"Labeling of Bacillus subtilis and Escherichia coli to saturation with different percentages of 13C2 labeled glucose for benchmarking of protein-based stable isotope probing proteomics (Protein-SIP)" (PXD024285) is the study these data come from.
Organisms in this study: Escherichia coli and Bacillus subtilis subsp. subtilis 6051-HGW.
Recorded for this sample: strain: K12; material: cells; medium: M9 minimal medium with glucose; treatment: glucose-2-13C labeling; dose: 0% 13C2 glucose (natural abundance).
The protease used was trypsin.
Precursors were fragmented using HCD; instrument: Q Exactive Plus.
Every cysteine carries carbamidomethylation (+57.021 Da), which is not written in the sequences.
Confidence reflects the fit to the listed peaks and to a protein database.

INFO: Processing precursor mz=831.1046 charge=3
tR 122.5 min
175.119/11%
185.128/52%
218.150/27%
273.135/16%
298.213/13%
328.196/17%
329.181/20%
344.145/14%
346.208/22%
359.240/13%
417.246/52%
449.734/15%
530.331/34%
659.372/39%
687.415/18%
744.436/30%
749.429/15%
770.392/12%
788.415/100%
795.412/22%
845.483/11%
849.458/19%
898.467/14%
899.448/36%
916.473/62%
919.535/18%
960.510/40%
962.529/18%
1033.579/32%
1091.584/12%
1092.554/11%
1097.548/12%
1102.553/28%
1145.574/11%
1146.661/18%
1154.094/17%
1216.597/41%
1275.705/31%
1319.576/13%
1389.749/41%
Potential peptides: {"ALLTNVHGLNLENWQEELAQAK": "99%"}
Modified residues: none; Theoretical neutral mass: 2490.2867 Da; Precursor mass error: +2.1 ppm; Bonds covered: 15 of 21; Protein match: Bifunctional aspartokinase/homoserine dehydrogenase 1 (thrA, P00561); Taxon: Escherichia coli; Measured neutral mass: 2490.292 Da
Peak annotations:
- 185.128: b_2
- 218.150: y_2
- 298.213: b_3
- 328.196: y_3-18
- 329.181: y_3-17
- 346.208: y_3
- 417.246: y_4
- 449.734: y_8-18^2
- 530.331: y_5
- 659.372: y_6
- 749.429: b_7
- 788.415: y_7
- 898.467: y_8-18
- 899.448: y_8-17
- 916.473: y_8
- 919.535: b_9
- 1033.579: b_10
- 1097.548: y_19^2
- 1102.553: y_9
- 1145.574: y_20-17^2
- 1146.661: b_11
- 1154.094: y_20^2
- 1216.597: y_10
- 1275.705: b_12
- 1389.749: b_13